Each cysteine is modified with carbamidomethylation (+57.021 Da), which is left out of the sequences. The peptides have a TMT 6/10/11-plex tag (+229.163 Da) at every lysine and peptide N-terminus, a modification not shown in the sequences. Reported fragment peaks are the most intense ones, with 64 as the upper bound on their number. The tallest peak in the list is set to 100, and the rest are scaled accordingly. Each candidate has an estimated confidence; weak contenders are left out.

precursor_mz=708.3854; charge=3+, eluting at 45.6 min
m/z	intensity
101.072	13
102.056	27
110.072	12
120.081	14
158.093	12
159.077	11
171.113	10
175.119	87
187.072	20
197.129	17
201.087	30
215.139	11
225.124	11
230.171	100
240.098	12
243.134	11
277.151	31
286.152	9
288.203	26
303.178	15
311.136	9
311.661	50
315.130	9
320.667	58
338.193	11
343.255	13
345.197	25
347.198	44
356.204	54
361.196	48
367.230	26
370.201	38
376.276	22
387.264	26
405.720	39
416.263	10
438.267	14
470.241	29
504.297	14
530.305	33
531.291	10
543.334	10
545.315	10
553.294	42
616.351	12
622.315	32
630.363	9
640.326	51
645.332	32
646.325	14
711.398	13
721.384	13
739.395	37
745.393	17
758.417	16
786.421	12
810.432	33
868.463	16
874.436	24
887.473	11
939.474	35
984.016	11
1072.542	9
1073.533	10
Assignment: DLSAEELEAFQKER (highly likely)
Modified residues: only the fixed ones
Formula: C87[13C]8H153N21[15N]2O31
Calculated monoisotopic mass: 2122.1312 Da
Share of listed intensity explained: 24%
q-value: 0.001
From protein: Large ribosomal subunit protein uL11m (Mrpl11, Q9CQF0)
Observed mass: 2122.134 Da
Order not shown by the fragments: L2-S3, L7-E8, A9-E13
Fragment matches:
101.072	immonium Q
102.056	immonium E
120.081	immonium F
158.093	y1-NH3+
175.119	y1+
230.171	tag ion
286.152	y2-H2O+
345.197	b1+
504.297	y6++
545.315	b3+
616.351	b4+
745.393	b5+
874.436	b6+

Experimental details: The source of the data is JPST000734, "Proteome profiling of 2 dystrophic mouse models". Organism: Mus musculus. The sample: strain: C57BL/6 background; material: tibialis anterior muscle; health: mixed: healthy and Duchenne muscular dystrophy models; multiplexed genotypes: wild type, mdx, mdx52 (3 mice each); fraction: IEF fraction 32. The proteins underwent trypsin digestion. For these measurements the instrument was Q Exactive and fragmentation was done by HCD.